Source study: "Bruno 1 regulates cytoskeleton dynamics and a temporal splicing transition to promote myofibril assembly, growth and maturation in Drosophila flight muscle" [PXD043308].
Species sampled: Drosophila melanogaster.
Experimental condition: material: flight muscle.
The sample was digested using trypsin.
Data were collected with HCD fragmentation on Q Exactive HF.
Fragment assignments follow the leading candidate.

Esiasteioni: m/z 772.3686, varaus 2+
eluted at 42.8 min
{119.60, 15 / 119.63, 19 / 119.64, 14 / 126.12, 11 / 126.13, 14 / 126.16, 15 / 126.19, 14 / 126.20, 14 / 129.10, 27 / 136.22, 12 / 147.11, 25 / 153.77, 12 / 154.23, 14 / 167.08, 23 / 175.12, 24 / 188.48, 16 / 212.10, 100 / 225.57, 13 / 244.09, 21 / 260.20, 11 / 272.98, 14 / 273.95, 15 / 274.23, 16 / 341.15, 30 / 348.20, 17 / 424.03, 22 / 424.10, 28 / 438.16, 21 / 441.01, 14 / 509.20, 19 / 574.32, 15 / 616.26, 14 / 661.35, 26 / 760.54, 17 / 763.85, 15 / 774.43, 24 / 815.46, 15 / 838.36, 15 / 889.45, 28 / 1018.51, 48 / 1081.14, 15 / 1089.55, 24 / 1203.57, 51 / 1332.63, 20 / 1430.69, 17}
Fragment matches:
mz,ion
147.11,y1 +K
260.20,y2 +L
574.32,y5 +GQE
661.35,y6 +S
774.43,y7 +L
889.45,y8 +D
1018.51,y9 +E
1089.55,y10 +A
1203.57,y11 +N
1332.63,y12 +E
212.10,b2 +PN
341.15,b3 +E
129.10,y1-18
438.16,b4-17
509.20,b5-17
763.85,p-17^2
244.09,internal-NE
First choice: PNENAEDLSGQELK
Conf.: 98%
Other candidates: n/a
Mods: none
Elemental formula: C63H102N18O27
Error: +4.2 ppm
Bond coverage: 10 of 13
Protein's organism: Drosophila melanogaster
Neutral mass: 1542.723 Da